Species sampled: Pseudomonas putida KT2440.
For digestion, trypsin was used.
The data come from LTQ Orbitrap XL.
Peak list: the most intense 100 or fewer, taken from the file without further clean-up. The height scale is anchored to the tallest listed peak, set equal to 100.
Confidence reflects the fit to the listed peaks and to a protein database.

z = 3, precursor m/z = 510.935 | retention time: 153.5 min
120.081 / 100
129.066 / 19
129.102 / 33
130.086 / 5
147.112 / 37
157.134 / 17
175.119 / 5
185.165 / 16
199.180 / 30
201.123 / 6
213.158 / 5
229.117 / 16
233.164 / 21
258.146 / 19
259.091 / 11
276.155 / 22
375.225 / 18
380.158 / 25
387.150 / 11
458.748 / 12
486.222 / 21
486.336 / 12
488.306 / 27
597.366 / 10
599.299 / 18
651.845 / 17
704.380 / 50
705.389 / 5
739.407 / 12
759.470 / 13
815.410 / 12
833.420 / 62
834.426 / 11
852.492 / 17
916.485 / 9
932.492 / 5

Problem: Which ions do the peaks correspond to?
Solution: 147.112 (y1); 276.155 (y2); 375.225 (y3); 488.306 (y4); 704.380 (y6); 833.420 (y7); 932.492 (y8); 129.066 (b2); 387.150 (b4); 486.222 (b5); 599.299 (b6); 129.102 (y1-H2O); 130.086 (y1-NH3); 258.146 (y2-H2O); 815.410 (y7-H2O); 185.165 (internal VL-CO); 201.123 (internal EV-CO); 213.158 (internal VL); 229.117 (internal EV); 259.091 (internal EE); 705.389 (y6 iso1); 834.426 (y7 iso1)

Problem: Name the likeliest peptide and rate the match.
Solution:
1. GAEEVLVESELVEK 0.99